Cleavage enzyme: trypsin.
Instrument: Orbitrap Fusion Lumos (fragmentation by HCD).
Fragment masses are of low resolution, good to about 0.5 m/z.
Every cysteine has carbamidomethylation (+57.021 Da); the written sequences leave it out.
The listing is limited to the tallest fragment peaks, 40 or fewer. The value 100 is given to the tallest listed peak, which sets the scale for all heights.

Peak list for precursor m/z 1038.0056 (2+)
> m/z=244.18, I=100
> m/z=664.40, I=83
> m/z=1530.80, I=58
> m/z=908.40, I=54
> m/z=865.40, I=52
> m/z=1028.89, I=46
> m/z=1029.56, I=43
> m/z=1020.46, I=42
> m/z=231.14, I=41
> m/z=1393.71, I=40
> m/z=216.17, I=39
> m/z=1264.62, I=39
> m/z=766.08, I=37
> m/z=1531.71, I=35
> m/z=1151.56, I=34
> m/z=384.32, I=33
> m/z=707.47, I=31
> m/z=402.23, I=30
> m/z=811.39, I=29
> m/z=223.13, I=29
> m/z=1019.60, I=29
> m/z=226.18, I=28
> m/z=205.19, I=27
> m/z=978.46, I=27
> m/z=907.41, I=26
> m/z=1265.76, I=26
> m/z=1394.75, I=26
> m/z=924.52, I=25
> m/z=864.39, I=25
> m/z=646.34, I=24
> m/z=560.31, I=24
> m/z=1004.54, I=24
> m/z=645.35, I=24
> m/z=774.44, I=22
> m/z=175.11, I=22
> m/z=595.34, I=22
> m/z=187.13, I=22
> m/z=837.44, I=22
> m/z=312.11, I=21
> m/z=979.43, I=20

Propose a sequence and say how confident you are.
ETVSKHELFTEEGADGTPK (99%)

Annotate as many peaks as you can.
y(2) +PK 244.18 | y(4) +GT 402.23 | y(7) +GAD 645.35 | y(8) +E 774.44 | y(10) +TE 1004.54 | y(11) +F 1151.56 | y(12) +L 1264.62 | y(13) +E 1393.71 | y(14) +H 1530.80 | y(14) 2+ 766.08 | b(2) +ET 231.14 | b(7) 811.39 | b(8) +L 924.52 | b(15) 2+ 837.44 | y(2)-H2O 226.18 | b(3)-H2O 312.11 | b(6)-H2O 664.40 | b(8)-NH3 907.41 | prec-H2O 2+ 1028.89 | y(12) iso1 1265.76 | y(13) iso1 1394.75 | y(14) iso1 1531.71